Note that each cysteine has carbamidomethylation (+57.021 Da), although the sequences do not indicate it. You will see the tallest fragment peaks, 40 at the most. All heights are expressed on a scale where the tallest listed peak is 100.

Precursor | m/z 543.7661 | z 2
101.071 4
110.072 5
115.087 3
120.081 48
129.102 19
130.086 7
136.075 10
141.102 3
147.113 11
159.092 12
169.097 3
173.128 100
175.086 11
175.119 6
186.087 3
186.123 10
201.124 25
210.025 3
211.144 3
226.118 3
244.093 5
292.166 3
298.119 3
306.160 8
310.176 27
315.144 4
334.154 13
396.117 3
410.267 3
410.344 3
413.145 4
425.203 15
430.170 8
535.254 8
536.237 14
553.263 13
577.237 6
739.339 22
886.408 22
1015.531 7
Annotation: 147.113 y1 +K; 310.176 y2 +Y; 425.203 y3 +D; 553.263 y4 +Q; 739.339 y5 +W; 886.408 y6 +F; 201.124 b2 +SL; 129.102 y1-H2O; 130.086 y1-NH3; 292.166 y2-H2O; 536.237 y4-NH3; 173.128 a2; 535.254 precursor-NH3^2; 244.093 internal QD; 306.160 internal FW-CO; 315.144 internal WQ; 334.154 internal FW; 430.170 internal WQD; 577.237 internal FWQD; 101.071 immonium Q; 120.081 immonium F; 136.075 immonium Y; 159.092 immonium W
Possible identities:
1. SLFWQDYK [firm]
Modifications: none
Formula: C53H71N11O14
Theoretical neutral mass: 1085.5182 Da
Share of listed intensity explained: 84%
Order taken from the database: S1-L2

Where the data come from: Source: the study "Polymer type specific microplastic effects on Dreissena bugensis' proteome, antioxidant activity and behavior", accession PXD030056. Origin (species): Dreissena rostriformis bugensis. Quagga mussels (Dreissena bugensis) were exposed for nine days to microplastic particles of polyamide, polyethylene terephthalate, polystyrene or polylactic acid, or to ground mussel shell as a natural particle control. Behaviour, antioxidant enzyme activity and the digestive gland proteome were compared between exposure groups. Conditions of this sample: material: digestive gland. For digestion, trypsin was used. The mass spectrometer was Q Exactive HF-X.